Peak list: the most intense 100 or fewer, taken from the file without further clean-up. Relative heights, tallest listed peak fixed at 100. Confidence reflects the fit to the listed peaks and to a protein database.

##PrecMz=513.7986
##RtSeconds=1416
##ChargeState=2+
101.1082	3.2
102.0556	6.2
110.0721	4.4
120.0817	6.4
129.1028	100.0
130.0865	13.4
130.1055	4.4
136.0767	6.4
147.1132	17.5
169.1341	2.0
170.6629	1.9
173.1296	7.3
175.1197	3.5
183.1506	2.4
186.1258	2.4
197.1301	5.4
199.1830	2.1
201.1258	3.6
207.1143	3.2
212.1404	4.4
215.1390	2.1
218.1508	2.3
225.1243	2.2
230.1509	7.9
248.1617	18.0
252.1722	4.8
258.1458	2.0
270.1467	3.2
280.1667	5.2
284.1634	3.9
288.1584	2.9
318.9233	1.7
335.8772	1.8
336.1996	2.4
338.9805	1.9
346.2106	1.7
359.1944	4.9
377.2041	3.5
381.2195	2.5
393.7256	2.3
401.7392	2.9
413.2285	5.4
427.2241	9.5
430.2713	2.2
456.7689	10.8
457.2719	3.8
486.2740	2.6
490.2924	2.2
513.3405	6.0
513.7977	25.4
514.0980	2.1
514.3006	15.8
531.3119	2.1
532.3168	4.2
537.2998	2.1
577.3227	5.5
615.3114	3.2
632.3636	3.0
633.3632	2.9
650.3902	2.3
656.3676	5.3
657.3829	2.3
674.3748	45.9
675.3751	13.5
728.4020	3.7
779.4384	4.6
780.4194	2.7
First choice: [Gln->pyro-Glu]-QLKPSLETK
Certainty: very strong
Modified residues: cyclisation to pyroglutamate on the N-terminus; Calculated monoisotopic mass: 1025.5757 Da; Error: +6.7 ppm; Share of listed intensity explained: 70%; Backbone bonds with an ion: 7 of 8; From protein: Mitochondrial translation optimization protein 1 (MTO1, P53070); Position in protein: 392-400; Stretches of unproven order: Q1-L2
Fragment assignments: y1-H2O (129.1028); y6 (674.3748); parent 2+ (513.7977); y2 (248.1617); y1 (147.1132); parent 2+ iso1 (514.3006); y6 iso1 (675.3751); y1-NH3 (130.0865); internal PSLE (427.2241); y2-H2O (230.1509); imm E (102.0556); y5 (577.3227); a2 (197.1301); y6-H2O (656.3676); y3-H2O (359.1944); b7 (779.4384); y1-H2O iso1 (130.1055); y3 (377.2041); b2-H2O (207.1143); imm K (101.1082); y7 2+ (401.7392); b7-H2O 2+ (381.2195); b6 (650.3902); b2 (225.1243); y4 (490.2924); b5 (537.2998)

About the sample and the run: Sample source (organism): Saccharomyces cerevisiae. Conditions of this sample: material: mitochondria; genotype: fmp40 deletion; method: Orbitrap Exploris 480, DDA positive mode. Proteolysis was carried out with trypsin. MS/MS fragmentation: HCD.